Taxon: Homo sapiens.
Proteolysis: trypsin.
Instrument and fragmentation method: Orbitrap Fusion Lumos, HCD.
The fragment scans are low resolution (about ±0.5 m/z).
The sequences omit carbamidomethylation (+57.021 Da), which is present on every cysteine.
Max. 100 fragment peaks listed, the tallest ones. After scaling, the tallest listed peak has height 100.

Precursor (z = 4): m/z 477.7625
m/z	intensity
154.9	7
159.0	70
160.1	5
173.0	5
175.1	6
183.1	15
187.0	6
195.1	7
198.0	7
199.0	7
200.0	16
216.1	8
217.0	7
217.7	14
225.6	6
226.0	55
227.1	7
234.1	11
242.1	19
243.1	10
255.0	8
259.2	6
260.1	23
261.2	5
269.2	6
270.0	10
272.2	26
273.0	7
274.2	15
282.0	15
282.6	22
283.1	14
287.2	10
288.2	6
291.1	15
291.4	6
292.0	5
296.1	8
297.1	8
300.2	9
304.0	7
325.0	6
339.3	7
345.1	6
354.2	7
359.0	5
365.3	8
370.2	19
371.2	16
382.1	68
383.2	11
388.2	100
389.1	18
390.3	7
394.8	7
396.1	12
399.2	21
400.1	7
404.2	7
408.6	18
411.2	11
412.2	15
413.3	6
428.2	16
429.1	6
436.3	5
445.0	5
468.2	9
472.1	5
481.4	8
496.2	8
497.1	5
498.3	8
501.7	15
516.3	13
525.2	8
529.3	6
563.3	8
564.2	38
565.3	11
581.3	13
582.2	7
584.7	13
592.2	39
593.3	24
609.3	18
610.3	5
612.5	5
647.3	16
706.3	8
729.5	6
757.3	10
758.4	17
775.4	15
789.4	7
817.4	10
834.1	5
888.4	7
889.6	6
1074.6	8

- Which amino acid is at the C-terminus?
  Residue: lysine (K).

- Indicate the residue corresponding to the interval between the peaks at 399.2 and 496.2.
  A difference of 97.0 is observed; it matches proline (P), residue mass 97.1.

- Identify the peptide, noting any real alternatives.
  QNRPIPQWIQMKPGSK (99%)

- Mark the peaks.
  y2 = 234.1; y3 = 291.1; y4 = 388.2; y5 = 516.3; y6 = 647.3; y7 = 775.4; y9 = 1074.6; b3 = 399.2; b3(2+) = 200.0; b4 = 496.2; b5 = 609.3; y2-H2O = 216.1; y4-H2O = 370.2; y7-NH3 = 758.4; b2-NH3 = 226.0; b3-NH3 = 382.1; b5-NH3 = 592.2; b7-NH3 = 817.4; a4 = 468.2; a5 = 581.3; Imm-W = 159.0; b3-NH3 M+1 = 383.2; y4 M+1 = 389.1; b3 M+1 = 400.1; b5 M+1 = 610.3

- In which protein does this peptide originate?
  Ribosomal protein eL39-like 2 (RPL39L, Q96EH5), residues 19 to 34.